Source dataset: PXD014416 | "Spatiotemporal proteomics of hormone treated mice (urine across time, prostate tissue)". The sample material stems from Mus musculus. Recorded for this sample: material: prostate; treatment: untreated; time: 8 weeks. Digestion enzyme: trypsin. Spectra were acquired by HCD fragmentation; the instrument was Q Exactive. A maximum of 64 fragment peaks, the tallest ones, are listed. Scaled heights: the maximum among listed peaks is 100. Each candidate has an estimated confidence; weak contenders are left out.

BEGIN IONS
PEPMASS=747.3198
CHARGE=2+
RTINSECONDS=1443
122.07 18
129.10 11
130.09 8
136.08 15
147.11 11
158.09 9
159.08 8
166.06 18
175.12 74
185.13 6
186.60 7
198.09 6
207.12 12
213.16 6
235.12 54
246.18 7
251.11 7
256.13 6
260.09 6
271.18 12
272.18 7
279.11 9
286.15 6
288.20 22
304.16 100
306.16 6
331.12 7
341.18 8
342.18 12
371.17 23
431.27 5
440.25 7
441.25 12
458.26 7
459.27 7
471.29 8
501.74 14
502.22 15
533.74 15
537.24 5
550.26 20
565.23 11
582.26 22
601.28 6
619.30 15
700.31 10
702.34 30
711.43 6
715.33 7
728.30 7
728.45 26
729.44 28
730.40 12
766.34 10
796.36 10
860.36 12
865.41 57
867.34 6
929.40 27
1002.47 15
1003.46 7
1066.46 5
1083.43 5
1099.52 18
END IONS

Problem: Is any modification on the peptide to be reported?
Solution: Yes: oxidation on M8.

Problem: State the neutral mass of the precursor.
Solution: M = (m/z − 1.00728) × 2 = 1492.625 Da.

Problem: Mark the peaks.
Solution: 136.08: immonium Y, 158.09: y1-NH3, 159.08: b2, 175.12: y1, 198.09: b3-H2O, 260.09: SGD internal, 286.15: y2-H2O, 304.16: y2, 331.12: b4, 501.74: y8-CH4SO²⁺, 533.74: y8²⁺, 537.24: a6, 550.26: y9-CH4SO²⁺, 565.23: b6, 582.26: y9²⁺, 619.30: y5, 700.31: a7, 702.34: y6-CH4SO, 728.30: b7, 766.34: y6, 865.41: y7-CH4SO, 929.40: y7, 1002.47: y8-CH4SO, 1066.46: y8, 1099.52: y9-CH4SO

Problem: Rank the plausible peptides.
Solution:
1. ASGDPHYM[Oxidation]SLDER 99%

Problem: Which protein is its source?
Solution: Mucin-2 (Fcgbpl1, E9PVG8), residues 450 to 462.